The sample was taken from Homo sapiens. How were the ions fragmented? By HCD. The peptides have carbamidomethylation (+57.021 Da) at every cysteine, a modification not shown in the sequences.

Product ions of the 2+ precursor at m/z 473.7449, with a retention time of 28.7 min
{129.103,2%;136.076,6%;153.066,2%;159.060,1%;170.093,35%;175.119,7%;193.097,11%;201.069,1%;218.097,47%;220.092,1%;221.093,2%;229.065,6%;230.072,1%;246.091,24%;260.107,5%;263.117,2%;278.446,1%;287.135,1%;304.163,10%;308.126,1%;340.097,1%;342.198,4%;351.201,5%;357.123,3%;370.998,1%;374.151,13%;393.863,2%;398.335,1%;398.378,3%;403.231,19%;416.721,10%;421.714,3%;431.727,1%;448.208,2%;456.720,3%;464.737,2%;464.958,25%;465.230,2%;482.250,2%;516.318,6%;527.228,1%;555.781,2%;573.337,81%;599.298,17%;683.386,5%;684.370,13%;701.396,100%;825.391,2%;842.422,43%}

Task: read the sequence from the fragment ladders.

Precursor (2+) at m/z 473.7449: neutral mass 945.475 Da.

y series, read from the C-terminus, starting from water plus a proton (19.018):
y1 175.119: +156.101 = R
y2 304.163: +129.044 = E
y3 403.231: +99.068 = V
y4 516.318: +113.087 = L/I
y5 573.337: +57.019 = G
y6 701.396: +128.059 = Q
Spacing between the final y ion and MH+: 245.09 = a gap that may be M + N (this step gives no order)

b series read N-terminus first; origin at a proton (1.007):
b2 246.091: +245.084 = a gap that may be M + N (this step gives no order)
b3 374.151: +128.060 = Q

Together the steps give <gap 245.084>QGLVER, with each open stretch written as its mass. Leu and Ile weigh the same, so both are written L.

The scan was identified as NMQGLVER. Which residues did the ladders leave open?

The gap of 245.084 is NM, calculated 245.083.
Calculated mass 945.470 Da; observed 945.475 Da.

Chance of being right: 0.99
Assigned peaks: 175.12: y(1), 218.10: a(2), 229.07: b(2)-NH3, 246.09: b(2), 260.11: internal MQ, 287.14: y(2)-NH3, 304.16: y(2), 342.20: y(6)-H2O++, 351.20: y(6)++, 357.12: b(3)-NH3, 374.15: b(3), 403.23: y(3), 416.72: y(7)++, 464.74: p-H2O++, 465.23: p-NH3++, 516.32: y(4), 527.23: b(5)-NH3, 573.34: y(5), 683.39: y(6)-H2O, 684.37: y(6)-NH3, 701.40: y(6)